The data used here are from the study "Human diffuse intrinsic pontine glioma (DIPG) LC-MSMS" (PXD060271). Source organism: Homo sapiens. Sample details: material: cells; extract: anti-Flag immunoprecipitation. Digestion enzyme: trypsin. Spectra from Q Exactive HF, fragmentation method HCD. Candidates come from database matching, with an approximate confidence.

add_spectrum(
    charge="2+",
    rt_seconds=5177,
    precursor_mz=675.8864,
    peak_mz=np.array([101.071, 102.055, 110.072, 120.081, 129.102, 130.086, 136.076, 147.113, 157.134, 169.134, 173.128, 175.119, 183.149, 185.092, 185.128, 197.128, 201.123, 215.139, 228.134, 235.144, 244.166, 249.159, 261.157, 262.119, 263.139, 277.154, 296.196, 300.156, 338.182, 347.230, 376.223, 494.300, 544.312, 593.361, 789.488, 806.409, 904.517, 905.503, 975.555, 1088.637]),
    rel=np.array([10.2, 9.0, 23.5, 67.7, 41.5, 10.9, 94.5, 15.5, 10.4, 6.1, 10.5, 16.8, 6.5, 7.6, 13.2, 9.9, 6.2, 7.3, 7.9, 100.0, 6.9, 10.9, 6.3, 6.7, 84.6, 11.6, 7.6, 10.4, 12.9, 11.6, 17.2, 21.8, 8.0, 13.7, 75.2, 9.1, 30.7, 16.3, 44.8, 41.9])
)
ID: VYLADPVVFTVK 0.99
PTMs: none
Error: -0.9 ppm
Share of listed intensity explained: 84%
Backbone bonds with an ion: 8 of 11
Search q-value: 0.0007
Protein's organism: Homo sapiens
Observed mass: 1349.758 Da
Annotation: 120.081: imm(F), 129.102: y1-H2O, 130.086: y1-NH3, 136.076: imm(Y), 147.113: y1, 157.134: internal LA-CO, 169.134: internal PV-CO, 173.128: internal TV-CO, 185.128: internal LA, 197.128: internal PV, 201.123: internal TV, 235.144: a2, 249.159: internal YL-CO, 263.139: b2, 277.154: internal YL, 296.196: internal PVV, 300.156: internal LAD, 347.230: y3, 376.223: b3, 494.300: y4, 544.312: internal PVVFT, 593.361: y5, 789.488: y7, 904.517: y8, 975.555: y9, 1088.637: y10